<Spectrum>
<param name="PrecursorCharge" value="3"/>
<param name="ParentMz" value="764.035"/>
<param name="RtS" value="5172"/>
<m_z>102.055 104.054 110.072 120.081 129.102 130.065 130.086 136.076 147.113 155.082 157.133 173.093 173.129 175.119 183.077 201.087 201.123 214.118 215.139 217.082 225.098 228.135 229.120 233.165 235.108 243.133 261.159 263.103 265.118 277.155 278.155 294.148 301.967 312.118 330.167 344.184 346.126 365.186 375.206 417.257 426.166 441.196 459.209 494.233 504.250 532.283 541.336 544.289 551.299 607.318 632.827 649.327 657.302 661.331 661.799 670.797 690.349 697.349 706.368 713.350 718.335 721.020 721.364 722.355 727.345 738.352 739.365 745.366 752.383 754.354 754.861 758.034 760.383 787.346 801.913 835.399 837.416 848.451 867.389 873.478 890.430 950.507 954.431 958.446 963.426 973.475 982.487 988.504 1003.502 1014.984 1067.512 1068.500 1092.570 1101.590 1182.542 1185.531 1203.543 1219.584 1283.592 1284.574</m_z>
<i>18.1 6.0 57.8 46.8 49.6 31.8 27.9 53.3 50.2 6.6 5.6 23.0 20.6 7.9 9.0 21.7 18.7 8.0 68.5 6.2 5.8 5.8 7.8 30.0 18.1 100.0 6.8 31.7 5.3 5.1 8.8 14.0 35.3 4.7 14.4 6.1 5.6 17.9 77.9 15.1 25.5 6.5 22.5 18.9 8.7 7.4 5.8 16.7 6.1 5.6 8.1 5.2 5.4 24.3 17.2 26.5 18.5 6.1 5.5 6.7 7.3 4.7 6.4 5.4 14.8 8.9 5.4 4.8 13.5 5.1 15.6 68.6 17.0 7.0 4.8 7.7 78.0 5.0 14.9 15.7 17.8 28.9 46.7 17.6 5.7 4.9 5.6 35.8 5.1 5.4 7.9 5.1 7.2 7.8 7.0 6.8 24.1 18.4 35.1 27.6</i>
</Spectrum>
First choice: EAEDDKVTSLDHIFSVEPMK [99%]
Mods: none
Formula: C99H156N24O36S
Theoretical neutral mass: 2289.0835 Da
Matched intensity: 42%
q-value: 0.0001
Order taken from the database: E3-K6, T8-D11, S15-V16
Interpreted peaks: a1 (102.06), imm. M (104.05), imm. H (110.07), imm. F (120.08), y1-H2O (129.10), y1-NH3 (130.09), y1 (147.11), a2 (173.09), b2-H2O (183.08), b2 (201.09), y2 (278.16), b3-H2O (312.12), y3 (375.21), y4 (504.25), y9^2 (544.29), y11-H2O^2 (649.33), b12-H2O^2 (661.80), b12^2 (670.80), y6 (690.35), b13-H2O^2 (718.34), y19^3 (721.02), b13^2 (727.35), y13^2 (752.38), prec-H2O^3 (758.03), b7 (787.35), y14^2 (801.91), b15-H2O^2 (835.40), y7 (837.42), y8 (950.51), b17^2 (958.45), b11-H2O (1185.53), b11 (1203.54)
Likely interfering peptide: IETDLSEMIEAM[+15.9949]K, charge 2, m/z 763.36; its peaks: b2 (243.13), y2 (294.15), b3 (344.18), y3 (365.19), b4 (459.21), y6 (738.35), y7 (867.39), y8 (954.43), y9 (1067.51), y10 (1182.54), y11 (1283.59)

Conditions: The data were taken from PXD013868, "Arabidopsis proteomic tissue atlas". The sample under study is from Arabidopsis thaliana. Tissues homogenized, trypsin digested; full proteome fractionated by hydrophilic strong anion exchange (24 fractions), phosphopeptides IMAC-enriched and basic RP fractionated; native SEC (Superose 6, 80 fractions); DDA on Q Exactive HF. Sample details: strain: Columbia-0; genotype: wild type. Digestion was done with trypsin. Fragmentation was carried out by HCD, with Q Exactive HF as the instrument.